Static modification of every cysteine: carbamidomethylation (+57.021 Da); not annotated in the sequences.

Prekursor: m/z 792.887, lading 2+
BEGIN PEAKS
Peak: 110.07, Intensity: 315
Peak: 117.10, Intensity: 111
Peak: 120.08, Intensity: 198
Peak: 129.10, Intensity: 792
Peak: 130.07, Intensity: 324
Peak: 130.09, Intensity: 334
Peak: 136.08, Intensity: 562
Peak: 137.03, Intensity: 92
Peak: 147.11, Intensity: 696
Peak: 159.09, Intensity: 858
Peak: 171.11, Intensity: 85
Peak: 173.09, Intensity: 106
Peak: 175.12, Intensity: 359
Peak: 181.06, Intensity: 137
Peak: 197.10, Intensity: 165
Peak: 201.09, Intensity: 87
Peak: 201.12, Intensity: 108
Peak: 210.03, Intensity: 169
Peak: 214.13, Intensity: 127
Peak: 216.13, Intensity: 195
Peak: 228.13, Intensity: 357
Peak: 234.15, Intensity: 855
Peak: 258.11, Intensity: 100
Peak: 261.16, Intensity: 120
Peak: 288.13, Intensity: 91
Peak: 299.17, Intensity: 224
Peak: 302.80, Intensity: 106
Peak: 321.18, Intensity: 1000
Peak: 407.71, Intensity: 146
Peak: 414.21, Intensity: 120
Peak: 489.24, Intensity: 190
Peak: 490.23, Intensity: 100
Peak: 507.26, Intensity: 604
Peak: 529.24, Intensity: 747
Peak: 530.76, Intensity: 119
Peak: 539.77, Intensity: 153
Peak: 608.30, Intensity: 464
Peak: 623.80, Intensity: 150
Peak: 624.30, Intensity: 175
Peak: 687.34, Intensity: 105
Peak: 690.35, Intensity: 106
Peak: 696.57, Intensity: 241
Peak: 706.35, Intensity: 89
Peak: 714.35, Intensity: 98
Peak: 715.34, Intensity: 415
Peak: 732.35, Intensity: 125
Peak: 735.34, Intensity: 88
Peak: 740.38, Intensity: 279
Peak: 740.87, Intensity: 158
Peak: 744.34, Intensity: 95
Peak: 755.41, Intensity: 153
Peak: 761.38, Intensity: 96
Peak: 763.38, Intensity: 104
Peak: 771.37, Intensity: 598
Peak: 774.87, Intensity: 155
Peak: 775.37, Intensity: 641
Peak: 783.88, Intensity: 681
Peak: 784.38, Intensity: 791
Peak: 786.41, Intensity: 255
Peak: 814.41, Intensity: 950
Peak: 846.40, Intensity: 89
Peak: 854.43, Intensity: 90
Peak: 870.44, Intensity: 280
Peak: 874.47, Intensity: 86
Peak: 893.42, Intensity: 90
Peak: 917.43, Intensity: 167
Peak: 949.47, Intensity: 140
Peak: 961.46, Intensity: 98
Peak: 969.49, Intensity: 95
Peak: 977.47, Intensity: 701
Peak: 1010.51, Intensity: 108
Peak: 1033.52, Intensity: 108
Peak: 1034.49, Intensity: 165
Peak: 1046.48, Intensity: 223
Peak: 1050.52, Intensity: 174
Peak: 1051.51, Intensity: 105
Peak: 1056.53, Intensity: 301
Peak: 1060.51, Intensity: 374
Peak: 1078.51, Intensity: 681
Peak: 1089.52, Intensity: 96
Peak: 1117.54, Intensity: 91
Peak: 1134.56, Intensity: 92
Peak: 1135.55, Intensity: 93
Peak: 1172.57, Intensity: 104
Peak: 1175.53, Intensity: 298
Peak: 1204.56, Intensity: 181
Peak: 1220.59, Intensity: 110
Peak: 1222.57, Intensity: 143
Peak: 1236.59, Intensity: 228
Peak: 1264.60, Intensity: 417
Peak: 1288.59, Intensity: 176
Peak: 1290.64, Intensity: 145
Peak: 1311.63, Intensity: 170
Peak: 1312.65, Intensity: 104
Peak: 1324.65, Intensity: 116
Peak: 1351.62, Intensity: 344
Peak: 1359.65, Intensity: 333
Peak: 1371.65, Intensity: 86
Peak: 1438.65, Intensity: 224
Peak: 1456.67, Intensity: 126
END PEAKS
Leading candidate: GRAEDSVVYTWSSK, high
Modified residues: none
Calculated mass: 1583.7580 Da
Matched intensity: 63%
Protein match: 5'-nucleotidase domain-containing protein 1 (Nt5dc1, Q8C5P5)
Species: Mus musculus
Measured neutral mass: 1583.759 Da
Stretches of unproven order: G1-R2, A3-D5, S6-V7
Fragment annotation:
  129.10 y1-H2O
  130.09 y1-NH3
  136.08 immonium Y
  147.11 y1
  159.09 immonium W
  173.09 internal AE-CO
  197.10 b2-NH3
  201.09 internal AE
  214.13 b2
  216.13 y2-H2O
  234.15 y2
  288.13 internal TW
  321.18 y3
  407.71 b8++
  489.24 b9++
  490.23 y4-NH3
  507.26 y4
  529.24 b5
  530.76 b10-H2O++
  539.77 b10++
  608.30 y5
  623.80 b11-H2O++
  624.30 b11-H2O++ M+1
  687.34 a7
  715.34 b7
  771.37 y6
  783.88 precursor-H2O++
  784.38 precursor-H2O++ M+1
  786.41 a8
  814.41 b8
  870.44 y7
  949.47 a9
  977.47 b9
  1050.52 a10
  1056.53 y9
  1060.51 b10-H2O
  1078.51 b10
  1264.60 b11
  1351.62 b12
  1371.65 y12
  1438.65 b13

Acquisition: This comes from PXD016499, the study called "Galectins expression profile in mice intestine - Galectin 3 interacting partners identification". The sample material stems from Mus musculus. Sample details: strain: C57BL/6; material: jejunum enterocytes. For digestion, trypsin was used. Spectra were acquired by HCD fragmentation.